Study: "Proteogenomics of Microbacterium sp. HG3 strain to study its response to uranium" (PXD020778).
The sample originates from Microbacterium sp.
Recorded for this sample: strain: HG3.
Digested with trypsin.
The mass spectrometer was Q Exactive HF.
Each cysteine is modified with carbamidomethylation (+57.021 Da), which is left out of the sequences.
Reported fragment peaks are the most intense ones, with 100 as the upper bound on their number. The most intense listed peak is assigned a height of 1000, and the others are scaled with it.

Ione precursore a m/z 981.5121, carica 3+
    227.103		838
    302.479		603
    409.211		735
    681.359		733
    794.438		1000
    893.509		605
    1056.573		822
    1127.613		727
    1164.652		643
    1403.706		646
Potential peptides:
#1 DLPESIVIVGAGAIGM(+15.99)EFAYVLTNYGVK (tentative, 60%)
Precursor neutral mass: 2941.514 Da
Peak annotations:
y6 681.359
y7 794.438
y8 893.509
y9 1056.573
y10 1127.613
y12 1403.706
int PE 227.103